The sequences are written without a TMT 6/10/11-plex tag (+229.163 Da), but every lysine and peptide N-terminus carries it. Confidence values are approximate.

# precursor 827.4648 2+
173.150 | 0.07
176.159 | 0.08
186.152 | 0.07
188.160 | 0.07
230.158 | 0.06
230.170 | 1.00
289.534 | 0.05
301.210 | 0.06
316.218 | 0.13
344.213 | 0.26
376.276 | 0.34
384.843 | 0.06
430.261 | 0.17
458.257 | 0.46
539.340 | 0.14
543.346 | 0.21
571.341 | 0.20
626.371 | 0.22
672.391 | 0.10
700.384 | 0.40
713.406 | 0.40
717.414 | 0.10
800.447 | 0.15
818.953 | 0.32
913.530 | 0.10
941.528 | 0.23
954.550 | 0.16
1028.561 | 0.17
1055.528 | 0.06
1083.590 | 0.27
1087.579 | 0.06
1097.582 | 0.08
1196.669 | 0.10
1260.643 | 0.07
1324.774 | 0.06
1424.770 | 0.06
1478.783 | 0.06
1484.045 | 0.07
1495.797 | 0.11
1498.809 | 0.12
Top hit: NNIEQISSYK
Reliability: very high
Modifications: only the fixed ones; Chemical formula: C67[13C]8H122N16[15N]2O23; Calculated monoisotopic mass: 1652.9139 Da; Precursor mass error: +0.7 ppm; Cleavages seen: 8 of 9; Residues whose order the peaks leave open: Q5-I6
Fragment ions: 230.170 -> intact tag | 316.218 -> a1+ | 344.213 -> b1+ | 376.276 -> y1+ | 430.261 -> a2+ | 458.257 -> b2+ | 539.340 -> y2+ | 543.346 -> a3+ | 571.341 -> b3+ | 626.371 -> y3+ | 672.391 -> a4+ | 700.384 -> b4+ | 713.406 -> y4+ | 818.953 -> precursor-NH3++ | 913.530 -> a6+ | 941.528 -> b6+ | 954.550 -> y6+ | 1028.561 -> b7+ | 1083.590 -> y7+ | 1097.582 -> b8-H2O+ | 1196.669 -> y8+ | 1260.643 -> b9-H2O+

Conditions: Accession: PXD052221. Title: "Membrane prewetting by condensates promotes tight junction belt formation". organism=Canis lupus familiaris. The sample was digested using trypsin. Acquired on Orbitrap Fusion Lumos.